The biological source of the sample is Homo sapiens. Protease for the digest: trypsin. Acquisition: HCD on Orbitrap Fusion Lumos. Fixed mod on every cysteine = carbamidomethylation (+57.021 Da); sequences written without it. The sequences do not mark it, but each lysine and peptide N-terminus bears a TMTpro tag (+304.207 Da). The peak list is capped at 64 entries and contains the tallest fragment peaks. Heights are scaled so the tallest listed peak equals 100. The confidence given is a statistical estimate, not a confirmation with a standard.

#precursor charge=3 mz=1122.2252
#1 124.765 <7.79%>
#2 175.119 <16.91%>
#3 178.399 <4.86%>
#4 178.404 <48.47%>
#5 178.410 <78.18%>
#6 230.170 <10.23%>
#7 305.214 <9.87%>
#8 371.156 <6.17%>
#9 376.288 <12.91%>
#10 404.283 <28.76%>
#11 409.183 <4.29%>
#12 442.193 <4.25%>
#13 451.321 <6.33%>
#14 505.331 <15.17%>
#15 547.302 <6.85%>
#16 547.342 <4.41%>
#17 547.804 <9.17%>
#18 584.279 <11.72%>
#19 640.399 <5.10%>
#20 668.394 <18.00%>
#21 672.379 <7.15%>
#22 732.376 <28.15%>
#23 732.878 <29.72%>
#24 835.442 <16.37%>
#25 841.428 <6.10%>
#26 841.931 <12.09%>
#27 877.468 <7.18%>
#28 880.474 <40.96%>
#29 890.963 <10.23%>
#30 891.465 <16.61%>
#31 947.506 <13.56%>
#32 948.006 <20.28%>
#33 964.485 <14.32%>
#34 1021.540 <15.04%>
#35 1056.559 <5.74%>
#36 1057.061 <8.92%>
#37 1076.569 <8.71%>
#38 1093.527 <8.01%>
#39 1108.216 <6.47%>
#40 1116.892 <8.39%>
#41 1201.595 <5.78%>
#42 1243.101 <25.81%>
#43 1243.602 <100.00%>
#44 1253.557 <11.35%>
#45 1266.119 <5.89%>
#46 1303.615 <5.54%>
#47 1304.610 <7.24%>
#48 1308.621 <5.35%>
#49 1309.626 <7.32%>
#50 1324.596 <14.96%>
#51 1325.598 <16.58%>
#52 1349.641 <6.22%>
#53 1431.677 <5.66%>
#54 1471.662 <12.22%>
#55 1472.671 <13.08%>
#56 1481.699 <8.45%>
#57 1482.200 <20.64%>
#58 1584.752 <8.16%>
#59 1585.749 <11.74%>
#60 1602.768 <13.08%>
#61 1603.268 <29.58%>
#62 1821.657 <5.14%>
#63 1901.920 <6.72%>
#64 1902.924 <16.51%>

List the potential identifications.
VTYPDGRPTGDAFVLFACEEYAQNALR [99%]

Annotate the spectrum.
175.119 → y1
672.379 → y6
835.442 → y7
964.485 → y8
1093.527 → y9
1253.557 → y10
1324.596 → y11
1471.662 → y12
1584.752 → y13
1901.920 → y16
1243.101 → y22²⁺
404.283 → b1
505.331 → b2
668.394 → b3
880.474 → b5
547.302 → b7²⁺
732.376 → b11²⁺
841.428 → b13²⁺
890.963 → b14²⁺
947.506 → b15²⁺
1056.559 → b17²⁺
1472.671 → y26-NH3²⁺
1076.569 → b7-NH3
376.288 → a1
640.399 → a3
371.156 → internal-PTGD
442.193 → internal-PTGDA
305.214 → cleaved tag
547.804 → b7²⁺ isotope
732.878 → b11²⁺ isotope
841.931 → b13²⁺ isotope
891.465 → b14²⁺ isotope
948.006 → b15²⁺ isotope
1057.061 → b17²⁺ isotope
1325.598 → y11 isotope
1585.749 → y13 isotope